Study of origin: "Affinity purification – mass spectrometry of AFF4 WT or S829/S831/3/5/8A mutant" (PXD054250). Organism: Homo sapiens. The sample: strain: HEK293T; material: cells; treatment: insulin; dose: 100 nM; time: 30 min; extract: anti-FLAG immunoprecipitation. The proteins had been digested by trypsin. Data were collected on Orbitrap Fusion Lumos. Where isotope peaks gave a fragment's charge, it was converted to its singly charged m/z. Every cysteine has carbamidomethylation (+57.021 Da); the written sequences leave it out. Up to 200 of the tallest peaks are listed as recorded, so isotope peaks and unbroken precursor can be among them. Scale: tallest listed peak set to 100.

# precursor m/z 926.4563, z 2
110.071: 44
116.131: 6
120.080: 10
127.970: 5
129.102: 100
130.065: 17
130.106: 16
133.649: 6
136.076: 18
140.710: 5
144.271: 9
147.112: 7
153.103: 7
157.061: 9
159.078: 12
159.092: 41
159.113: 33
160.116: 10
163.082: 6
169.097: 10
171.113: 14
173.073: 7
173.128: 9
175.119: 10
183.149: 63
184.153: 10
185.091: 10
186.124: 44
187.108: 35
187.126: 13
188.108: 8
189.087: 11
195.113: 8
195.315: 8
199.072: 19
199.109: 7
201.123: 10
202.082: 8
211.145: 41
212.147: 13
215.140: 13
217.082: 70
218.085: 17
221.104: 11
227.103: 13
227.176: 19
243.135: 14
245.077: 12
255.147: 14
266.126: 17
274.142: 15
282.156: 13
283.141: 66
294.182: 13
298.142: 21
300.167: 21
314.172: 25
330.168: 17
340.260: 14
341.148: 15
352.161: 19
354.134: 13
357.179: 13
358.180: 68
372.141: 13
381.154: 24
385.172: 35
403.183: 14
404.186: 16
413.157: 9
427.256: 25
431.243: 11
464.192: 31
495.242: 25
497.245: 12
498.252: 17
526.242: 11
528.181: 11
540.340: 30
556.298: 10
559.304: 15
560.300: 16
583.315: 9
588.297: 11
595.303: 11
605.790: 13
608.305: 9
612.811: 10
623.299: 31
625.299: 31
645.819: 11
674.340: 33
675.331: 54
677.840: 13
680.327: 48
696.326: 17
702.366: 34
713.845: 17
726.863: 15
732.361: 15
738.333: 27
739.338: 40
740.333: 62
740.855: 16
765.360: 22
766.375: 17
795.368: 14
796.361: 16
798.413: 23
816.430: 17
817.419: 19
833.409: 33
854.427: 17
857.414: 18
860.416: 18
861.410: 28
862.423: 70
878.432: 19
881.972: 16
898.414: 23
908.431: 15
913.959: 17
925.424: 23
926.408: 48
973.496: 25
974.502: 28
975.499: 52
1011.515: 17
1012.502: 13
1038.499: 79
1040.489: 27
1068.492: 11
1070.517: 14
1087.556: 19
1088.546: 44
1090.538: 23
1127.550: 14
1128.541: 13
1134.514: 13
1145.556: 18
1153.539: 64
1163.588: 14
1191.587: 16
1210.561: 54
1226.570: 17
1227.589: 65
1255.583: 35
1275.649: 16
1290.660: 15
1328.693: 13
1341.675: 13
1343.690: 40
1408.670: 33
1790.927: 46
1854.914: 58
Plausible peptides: no confident match